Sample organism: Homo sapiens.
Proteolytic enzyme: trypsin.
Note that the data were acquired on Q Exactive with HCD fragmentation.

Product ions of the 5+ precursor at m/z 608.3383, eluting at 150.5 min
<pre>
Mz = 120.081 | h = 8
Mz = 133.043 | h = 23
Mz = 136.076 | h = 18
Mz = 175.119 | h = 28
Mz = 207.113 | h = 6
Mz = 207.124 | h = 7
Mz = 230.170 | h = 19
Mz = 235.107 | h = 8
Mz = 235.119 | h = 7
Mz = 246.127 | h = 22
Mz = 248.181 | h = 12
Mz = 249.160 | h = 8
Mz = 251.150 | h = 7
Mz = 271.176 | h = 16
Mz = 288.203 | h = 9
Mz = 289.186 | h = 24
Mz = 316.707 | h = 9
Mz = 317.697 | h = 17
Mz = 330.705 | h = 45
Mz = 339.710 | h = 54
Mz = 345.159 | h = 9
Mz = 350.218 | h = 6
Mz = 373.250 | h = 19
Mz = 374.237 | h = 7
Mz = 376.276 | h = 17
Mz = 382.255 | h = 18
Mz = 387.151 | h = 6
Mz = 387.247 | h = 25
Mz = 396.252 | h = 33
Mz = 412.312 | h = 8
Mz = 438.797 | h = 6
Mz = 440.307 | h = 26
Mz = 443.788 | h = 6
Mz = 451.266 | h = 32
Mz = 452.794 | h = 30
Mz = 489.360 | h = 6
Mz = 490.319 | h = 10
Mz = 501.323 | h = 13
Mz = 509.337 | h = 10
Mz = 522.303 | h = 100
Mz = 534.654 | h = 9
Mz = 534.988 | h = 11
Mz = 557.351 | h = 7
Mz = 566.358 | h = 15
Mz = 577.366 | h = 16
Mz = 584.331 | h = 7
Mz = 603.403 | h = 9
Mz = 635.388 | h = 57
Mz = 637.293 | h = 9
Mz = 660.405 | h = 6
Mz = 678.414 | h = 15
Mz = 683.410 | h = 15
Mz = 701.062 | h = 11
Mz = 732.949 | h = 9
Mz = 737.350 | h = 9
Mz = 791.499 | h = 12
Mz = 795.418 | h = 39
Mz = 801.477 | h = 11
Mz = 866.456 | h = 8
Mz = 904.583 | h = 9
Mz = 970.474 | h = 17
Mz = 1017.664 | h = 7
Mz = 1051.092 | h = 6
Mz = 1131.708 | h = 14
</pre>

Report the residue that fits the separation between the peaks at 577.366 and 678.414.
That is a gap of 101.048, so it matches threonine (T) (residue mass 101.048).

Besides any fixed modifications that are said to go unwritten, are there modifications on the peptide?
Yes. Modification(s): a TMT 6/10/11-plex tag on the N-terminus and carbamidomethylation on C20.

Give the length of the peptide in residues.
A total of 25 residues.

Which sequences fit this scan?
(+229.16)-PIHTIILNPHVHLVGDDAAC(+57.02)IAYIR (almost certain, 99%)

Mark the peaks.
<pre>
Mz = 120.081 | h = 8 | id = none
Mz = 133.043 | h = 23 | id = imm. C(cam)
Mz = 136.076 | h = 18 | id = imm. Y
Mz = 175.119 | h = 28 | id = y(1)
Mz = 207.113 | h = 6 | id = int AY-CO
Mz = 207.124 | h = 7 | id = int PH-CO
Mz = 230.170 | h = 19 | id = intact tag
Mz = 235.107 | h = 8 | id = int AY
Mz = 235.119 | h = 7 | id = int PH
Mz = 246.127 | h = 22 | id = none
Mz = 248.181 | h = 12 | id = none
Mz = 249.160 | h = 8 | id = none
Mz = 251.150 | h = 7 | id = int IH
Mz = 271.176 | h = 16 | id = y(2)-NH3
Mz = 288.203 | h = 9 | id = y(2)
Mz = 289.186 | h = 24 | id = b(3)²⁺
Mz = 316.707 | h = 9 | id = none
Mz = 317.697 | h = 17 | id = none
Mz = 330.705 | h = 45 | id = b(4)-H2O²⁺
Mz = 339.710 | h = 54 | id = b(4)²⁺
Mz = 345.159 | h = 9 | id = int AC(+57.02)I
Mz = 350.218 | h = 6 | id = int VHL
Mz = 373.250 | h = 19 | id = none
Mz = 374.237 | h = 7 | id = none
Mz = 376.276 | h = 17 | id = none
Mz = 382.255 | h = 18 | id = none
Mz = 387.151 | h = 6 | id = int VGDD
Mz = 387.247 | h = 25 | id = b(5)-H2O²⁺
Mz = 396.252 | h = 33 | id = b(5)²⁺
Mz = 412.312 | h = 8 | id = a(2)
Mz = 438.797 | h = 6 | id = none
Mz = 440.307 | h = 26 | id = b(2)
Mz = 443.788 | h = 6 | id = b(6)-H2O²⁺
Mz = 451.266 | h = 32 | id = y(3)
Mz = 452.794 | h = 30 | id = b(6)²⁺
Mz = 489.360 | h = 6 | id = none
Mz = 490.319 | h = 10 | id = none
Mz = 501.323 | h = 13 | id = none
Mz = 509.337 | h = 10 | id = b(7)²⁺
Mz = 522.303 | h = 100 | id = y(4)
Mz = 534.654 | h = 9 | id = b(12)³⁺
Mz = 534.988 | h = 11 | id = b(12)³⁺ 13C
Mz = 557.351 | h = 7 | id = b(8)-H2O²⁺
Mz = 566.358 | h = 15 | id = b(8)²⁺
Mz = 577.366 | h = 16 | id = b(3)
Mz = 584.331 | h = 7 | id = int PHVHL
Mz = 603.403 | h = 9 | id = none
Mz = 635.388 | h = 57 | id = y(5)
Mz = 637.293 | h = 9 | id = none
Mz = 660.405 | h = 6 | id = b(4)-H2O
Mz = 678.414 | h = 15 | id = b(4)
Mz = 683.410 | h = 15 | id = b(10)²⁺
Mz = 701.062 | h = 11 | id = b(17)³⁺
Mz = 732.949 | h = 9 | id = b(11)²⁺
Mz = 737.350 | h = 9 | id = none
Mz = 791.499 | h = 12 | id = b(5)
Mz = 795.418 | h = 39 | id = y(6)
Mz = 801.477 | h = 11 | id = b(12)²⁺
Mz = 866.456 | h = 8 | id = y(7)
Mz = 904.583 | h = 9 | id = b(6)
Mz = 970.474 | h = 17 | id = none
Mz = 1017.664 | h = 7 | id = b(7)
Mz = 1051.092 | h = 6 | id = b(17)²⁺
Mz = 1131.708 | h = 14 | id = b(8)
</pre>

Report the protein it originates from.
Calcium/calmodulin-dependent protein kinase type II subunit delta (CAMK2D, Q13557), residues 409 to 433.

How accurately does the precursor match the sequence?
Error in ppm: +0.6 (calculated m/z 608.3380).